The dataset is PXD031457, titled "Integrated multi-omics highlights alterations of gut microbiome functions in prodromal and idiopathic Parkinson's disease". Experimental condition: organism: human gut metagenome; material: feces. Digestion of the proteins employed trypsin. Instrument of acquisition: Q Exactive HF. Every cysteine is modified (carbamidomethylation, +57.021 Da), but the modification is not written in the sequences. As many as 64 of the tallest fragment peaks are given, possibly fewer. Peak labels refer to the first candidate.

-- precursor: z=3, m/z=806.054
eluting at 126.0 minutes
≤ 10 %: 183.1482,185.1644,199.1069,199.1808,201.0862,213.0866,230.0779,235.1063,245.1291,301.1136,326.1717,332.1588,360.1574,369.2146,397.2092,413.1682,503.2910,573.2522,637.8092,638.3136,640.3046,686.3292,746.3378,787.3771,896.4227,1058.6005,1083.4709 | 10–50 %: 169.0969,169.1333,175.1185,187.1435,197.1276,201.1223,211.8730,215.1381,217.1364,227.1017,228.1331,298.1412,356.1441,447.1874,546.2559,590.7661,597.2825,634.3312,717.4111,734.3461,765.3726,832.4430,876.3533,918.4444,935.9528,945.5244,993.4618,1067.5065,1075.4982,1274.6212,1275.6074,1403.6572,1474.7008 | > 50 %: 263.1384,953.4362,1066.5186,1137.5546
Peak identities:
- 175.1185: y1 +R
- 503.2910: y4 +TLN
- 634.3312: y5 +M
- 765.3726: y6 +M
- 896.4227: y7 +M
- 953.4362: y8 +G
- 1066.5186: y9 +I
- 1137.5546: y10 +A
- 1274.6212: y11 +H
- 637.8092: y11++
- 1403.6572: y12 +E
- 1474.7008: y13 +A
- 787.3771: y14++ +V
- 935.9528: y17++ +PEA
- 993.4618: y18++ +D
- 197.1276: b2 +VP
- 546.2559: b5 +AYD
- 640.3046: b12++
- 169.1333: a2
- 169.0969: int PA
- 187.1435: int TL-CO
- 199.1069: int PE-CO
- 201.0862: int EA
- 213.0866: int DP
- 215.1381: int TL
- 227.1017: int PE
- 228.1331: int LN
- 235.1063: int AY
- 298.1412: int PEA
- 332.1588: int PAY
- 397.2092: int PEAV
- 413.1682: int DPEA
- 447.1874: int PAYD
- 597.2825: int PEAVAE
- 638.3136: y11++ 13C
Peptide call: VPAYDPEAVAEHAIGMMMTLNR
Assignment confidence: 99%
Modifications: none | Elemental formula: C104H166N28O32S3 | Intensity explained: 62% | Observed mass: 2415.140 Da | Residues whose order the peaks leave open: V1-P2, A3-Y4, P6-A8, T19-N21